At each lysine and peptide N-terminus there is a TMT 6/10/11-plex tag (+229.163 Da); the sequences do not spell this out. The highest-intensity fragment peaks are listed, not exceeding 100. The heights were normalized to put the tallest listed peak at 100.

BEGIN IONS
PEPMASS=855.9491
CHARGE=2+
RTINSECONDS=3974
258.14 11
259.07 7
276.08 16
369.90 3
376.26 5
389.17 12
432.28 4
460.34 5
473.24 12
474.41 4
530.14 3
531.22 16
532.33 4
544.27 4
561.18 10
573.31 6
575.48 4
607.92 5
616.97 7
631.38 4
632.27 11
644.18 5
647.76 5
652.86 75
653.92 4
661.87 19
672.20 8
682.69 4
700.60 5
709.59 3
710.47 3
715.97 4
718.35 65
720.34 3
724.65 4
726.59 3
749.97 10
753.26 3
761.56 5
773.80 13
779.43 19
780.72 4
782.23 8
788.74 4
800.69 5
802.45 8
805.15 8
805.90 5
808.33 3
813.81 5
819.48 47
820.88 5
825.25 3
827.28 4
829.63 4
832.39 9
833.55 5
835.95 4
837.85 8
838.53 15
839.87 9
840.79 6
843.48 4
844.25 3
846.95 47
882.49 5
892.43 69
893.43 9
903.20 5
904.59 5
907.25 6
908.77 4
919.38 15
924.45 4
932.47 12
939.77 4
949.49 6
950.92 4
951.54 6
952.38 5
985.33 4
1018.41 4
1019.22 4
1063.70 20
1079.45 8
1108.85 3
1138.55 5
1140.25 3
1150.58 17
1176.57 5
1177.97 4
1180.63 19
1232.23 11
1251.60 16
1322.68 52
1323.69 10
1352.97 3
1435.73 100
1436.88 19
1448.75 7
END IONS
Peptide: MAVTFIGNSTAIQE
Estimated confidence: 99%
Molecular formula: C72[13C]4H124N17[15N]O24S; Error: -1.4 ppm; Cleavages seen: 11 of 13; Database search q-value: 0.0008; Source protein: Tubulin beta chain (TUBB, P07437)
Fragment assignments: {"258.14": "y2-H2O", "276.08": "y2", "389.17": "y3", "432.28": "b2", "460.34": "y4", "531.22": "b3", "532.33": "b3 isotope", "544.27": "y5-NH3", "561.18": "y5", "632.27": "b4", "779.43": "b5", "819.48": "y8", "846.95": "parent-H2O^2+", "892.43": "b6", "893.43": "b6 isotope", "932.47": "y9", "949.49": "b7", "1063.70": "b8", "1079.45": "y10", "1150.58": "b9", "1180.63": "y11", "1251.60": "b10", "1322.68": "b11", "1323.69": "b11 isotope", "1435.73": "b12", "1436.88": "b12 isotope"}

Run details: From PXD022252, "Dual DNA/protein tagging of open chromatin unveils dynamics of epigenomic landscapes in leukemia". Organism: Homo sapiens. Sample details: material: nuclear lysate; extract: streptavidin enrichment of biotin-tagged chromatin proteins. Enzymatic digestion was performed using trypsin. Setup: LTQ Orbitrap, CID. Fragment m/z values are accurate only to about 0.5.